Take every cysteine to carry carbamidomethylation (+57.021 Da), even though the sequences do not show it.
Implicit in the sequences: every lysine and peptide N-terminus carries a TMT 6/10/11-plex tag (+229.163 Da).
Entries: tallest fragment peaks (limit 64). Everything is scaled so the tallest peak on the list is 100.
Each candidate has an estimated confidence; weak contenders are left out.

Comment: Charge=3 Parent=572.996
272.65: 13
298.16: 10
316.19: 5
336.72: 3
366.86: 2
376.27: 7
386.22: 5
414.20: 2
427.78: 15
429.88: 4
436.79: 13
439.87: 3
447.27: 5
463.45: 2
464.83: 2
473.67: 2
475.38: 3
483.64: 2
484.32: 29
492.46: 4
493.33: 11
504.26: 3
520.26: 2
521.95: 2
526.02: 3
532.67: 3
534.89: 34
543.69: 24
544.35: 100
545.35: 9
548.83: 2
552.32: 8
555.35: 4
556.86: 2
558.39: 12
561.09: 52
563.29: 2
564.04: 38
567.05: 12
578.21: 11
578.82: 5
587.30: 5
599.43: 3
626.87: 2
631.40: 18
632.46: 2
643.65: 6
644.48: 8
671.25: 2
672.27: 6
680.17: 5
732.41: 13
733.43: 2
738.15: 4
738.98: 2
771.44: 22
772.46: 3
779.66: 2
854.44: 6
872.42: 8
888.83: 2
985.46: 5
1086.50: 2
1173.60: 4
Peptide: NCPAVTLTSPAK
Confidence: 0.99
Formula: C69[13C]8H131N17[15N]2O22S; Calculated mass: 1715.9646 Da; Cleavages seen: 9 of 11; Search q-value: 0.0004; Observed mass: 1715.966 Da; Residues the ladder does not order: N1-C2, P3-A4
Annotated peaks: 272.65 -> y3 2+, 366.86 -> y5 2+, 376.27 -> y1, 427.78 -> b6-H2O 2+, 436.79 -> b6 2+, 447.27 -> y2, 484.32 -> b7-H2O 2+, 493.33 -> b7 2+, 504.26 -> b2, 534.89 -> b8-H2O 2+, 543.69 -> b8 2+, 544.35 -> y3, 545.35 -> y3 13C, 567.05 -> precursor-H2O 3+, 578.21 -> b9-H2O 2+, 587.30 -> b9 2+, 626.87 -> b10-H2O 2+, 631.40 -> y4, 632.46 -> y4 13C, 672.27 -> b4, 732.41 -> y5, 733.43 -> y5 13C, 771.44 -> b5, 772.46 -> b5 13C, 854.44 -> b6-H2O, 872.42 -> b6, 985.46 -> b7, 1086.50 -> b8, 1173.60 -> b9

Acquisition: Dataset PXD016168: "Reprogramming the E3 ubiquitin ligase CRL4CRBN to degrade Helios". Material from Homo sapiens was analysed. Experimental condition: run type: fraction series; strain: Jurkat; material: cells; health: T-cell acute lymphoblastic leukemia cell line; time: 4 hours; tmt channels: vehicle (DMSO) x3, ALV1 1 µM, ALV2 1 µM; fraction: 2. Protease used: trypsin. Acquisition: CID on Orbitrap Fusion Lumos. Fragment masses are of low resolution, good to about 0.5 m/z.